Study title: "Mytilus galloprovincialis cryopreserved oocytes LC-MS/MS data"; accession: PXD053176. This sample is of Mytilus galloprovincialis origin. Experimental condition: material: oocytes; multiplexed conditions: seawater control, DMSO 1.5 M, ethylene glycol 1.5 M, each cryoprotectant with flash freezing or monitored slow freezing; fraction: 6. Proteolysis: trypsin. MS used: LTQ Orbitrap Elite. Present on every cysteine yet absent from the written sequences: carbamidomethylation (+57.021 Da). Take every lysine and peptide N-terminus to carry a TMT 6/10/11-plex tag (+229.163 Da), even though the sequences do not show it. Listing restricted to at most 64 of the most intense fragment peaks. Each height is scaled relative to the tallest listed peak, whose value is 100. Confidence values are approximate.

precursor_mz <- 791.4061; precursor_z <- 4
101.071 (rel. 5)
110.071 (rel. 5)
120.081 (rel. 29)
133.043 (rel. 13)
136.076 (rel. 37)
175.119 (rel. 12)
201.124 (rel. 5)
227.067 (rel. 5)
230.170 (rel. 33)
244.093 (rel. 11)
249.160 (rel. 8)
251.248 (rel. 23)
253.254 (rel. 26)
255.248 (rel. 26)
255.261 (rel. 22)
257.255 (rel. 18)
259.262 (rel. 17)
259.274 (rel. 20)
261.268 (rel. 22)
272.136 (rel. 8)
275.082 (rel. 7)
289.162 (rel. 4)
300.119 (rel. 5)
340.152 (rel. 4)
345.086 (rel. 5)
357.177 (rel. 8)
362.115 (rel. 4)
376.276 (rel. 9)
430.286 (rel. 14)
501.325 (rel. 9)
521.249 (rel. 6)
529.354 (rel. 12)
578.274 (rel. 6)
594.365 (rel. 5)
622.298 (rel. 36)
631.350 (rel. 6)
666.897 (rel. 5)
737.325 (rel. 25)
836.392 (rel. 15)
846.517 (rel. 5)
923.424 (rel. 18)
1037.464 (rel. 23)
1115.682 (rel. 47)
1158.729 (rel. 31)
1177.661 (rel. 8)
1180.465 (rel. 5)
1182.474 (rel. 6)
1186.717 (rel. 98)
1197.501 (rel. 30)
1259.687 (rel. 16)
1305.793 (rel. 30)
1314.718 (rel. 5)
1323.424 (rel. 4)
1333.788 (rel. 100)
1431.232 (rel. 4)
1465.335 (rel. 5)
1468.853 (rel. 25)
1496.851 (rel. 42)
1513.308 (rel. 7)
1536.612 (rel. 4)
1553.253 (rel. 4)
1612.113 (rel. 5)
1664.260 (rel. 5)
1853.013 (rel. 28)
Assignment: TLKAENAFYLQDICNSVDTTMNR
Est. probability: 0.99
Molecular formula: C130[13C]8H222N34[15N]2O44S2 | Theoretical neutral mass: 3161.5891 Da | Error: +2.0 ppm | Share of listed intensity explained: 68% | Backbone bonds with an ion: 15 of 22 | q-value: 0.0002 | Taxon: Mytilus galloprovincialis | Neutral mass: 3161.595 Da | Order not fixed by the main ion series: T1-E5, L10-D12, T20-M21
Peak identities: Q immonium at 101.071; F immonium at 120.081; C(cam) immonium at 133.043; Y immonium at 136.076; y1 at 175.119; tag ion at 230.170; int EN at 244.093; y2-NH3 at 272.136; int CN at 275.082; y2 at 289.162; int LQD at 357.177; int CNS at 362.115; b5++ at 501.325; y4 at 521.249; y5 at 622.298; y6 at 737.325; y7 at 836.392; y8 at 923.424; y9 at 1037.464; b6 at 1115.682; a7 at 1158.729; y10-NH3 at 1180.465; b7 at 1186.717; y10 at 1197.501; a8 at 1305.793; b8 at 1333.788; a9 at 1468.853; b9 at 1496.851; b12 at 1853.013